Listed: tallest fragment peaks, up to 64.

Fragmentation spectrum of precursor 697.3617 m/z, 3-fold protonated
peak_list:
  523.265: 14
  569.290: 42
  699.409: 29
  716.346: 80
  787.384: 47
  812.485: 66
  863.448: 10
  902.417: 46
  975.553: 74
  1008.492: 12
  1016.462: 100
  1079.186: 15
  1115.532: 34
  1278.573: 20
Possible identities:
1) KLASLADLYVNDAFGT[Formyl]AHR	35%
Precursor neutral mass: 2089.063 Da
Peak labels: 1016.462 y9, 716.346 y6, 975.553 b9, 812.485 b8, 787.384 y7, 902.417 y8, 569.290 y5, 1115.532 y10, 699.409 b7, 1278.573 y11

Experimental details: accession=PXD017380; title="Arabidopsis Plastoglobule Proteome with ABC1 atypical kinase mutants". The sample was sourced from Arabidopsis thaliana. Sample details: strain: Col-0; time: 2.5 weeks growth; medium: soil, 16 hour photoperiod. The digestion used trypsin. Instrument used: Q Exactive.